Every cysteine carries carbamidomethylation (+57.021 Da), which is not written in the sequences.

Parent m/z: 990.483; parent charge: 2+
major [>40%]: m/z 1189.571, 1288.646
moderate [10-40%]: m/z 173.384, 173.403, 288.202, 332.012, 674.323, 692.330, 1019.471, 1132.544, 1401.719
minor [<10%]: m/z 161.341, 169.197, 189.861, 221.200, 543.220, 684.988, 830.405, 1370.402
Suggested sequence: TTTGSMIVGLEDVTDGDIR (confidence 0.90)
Modifications: none; Share of listed intensity explained: 68%; Bonds covered: 6 of 18; Organism: Ferrimicrobium acidiphilum; Residues the ladder does not order: T1-M6, E11-D17, I18-R19
Fragment annotation:
- y11, 1189.571
- y12, 1288.646
- y13, 1401.719
- y9, 1019.471
- y10, 1132.544
- b7, 692.330
- b7-H2O, 674.323
- y2, 288.202
- b9-H2O, 830.405

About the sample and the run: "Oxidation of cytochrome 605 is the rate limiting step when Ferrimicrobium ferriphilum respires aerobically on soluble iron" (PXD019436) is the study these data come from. The material is from Ferrimicrobium acidiphilum DSM 19497. Digest: trypsin. Acquired on Orbitrap Fusion with HCD.